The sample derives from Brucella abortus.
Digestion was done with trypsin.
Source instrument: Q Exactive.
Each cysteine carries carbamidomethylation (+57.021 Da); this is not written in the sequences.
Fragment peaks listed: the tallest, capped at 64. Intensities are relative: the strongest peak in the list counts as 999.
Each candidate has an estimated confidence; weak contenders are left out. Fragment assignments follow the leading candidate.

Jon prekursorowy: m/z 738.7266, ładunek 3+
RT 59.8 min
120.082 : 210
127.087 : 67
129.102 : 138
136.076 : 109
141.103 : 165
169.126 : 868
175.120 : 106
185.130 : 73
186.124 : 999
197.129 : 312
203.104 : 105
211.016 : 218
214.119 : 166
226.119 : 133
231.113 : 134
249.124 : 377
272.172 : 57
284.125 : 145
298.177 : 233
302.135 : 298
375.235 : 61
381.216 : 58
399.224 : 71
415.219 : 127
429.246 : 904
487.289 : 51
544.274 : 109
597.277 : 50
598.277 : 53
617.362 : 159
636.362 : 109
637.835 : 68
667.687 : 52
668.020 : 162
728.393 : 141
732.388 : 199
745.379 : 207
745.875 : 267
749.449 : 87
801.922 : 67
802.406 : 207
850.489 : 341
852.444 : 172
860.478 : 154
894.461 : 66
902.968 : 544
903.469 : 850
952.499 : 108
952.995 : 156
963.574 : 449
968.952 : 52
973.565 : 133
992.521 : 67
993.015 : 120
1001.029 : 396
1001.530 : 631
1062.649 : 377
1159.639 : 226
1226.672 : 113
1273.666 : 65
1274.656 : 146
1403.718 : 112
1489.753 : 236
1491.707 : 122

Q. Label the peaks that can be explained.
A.
175.120 y1
186.124 a2
214.119 b2
298.177 PVT internal
375.235 y3
399.224 PVTT internal
487.289 y8++
617.362 y5
667.687 y18+++
732.388 y6
745.379 y13++
745.875 y13++ 13C
801.922 y14++
852.444 y15++
860.478 y7
894.461 y16-NH3++
902.968 y16++
903.469 y16++ 13C
952.499 y17++
952.995 y17++ 13C
973.565 y8
992.521 y18-NH3++
993.015 y18-NH3++ 13C
1001.029 y18++
1001.530 y18++ 13C
1159.639 y10
1273.666 y11
1489.753 y13

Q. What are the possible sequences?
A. NVPVTTLSENGELKDLESLR
Confidence: very strong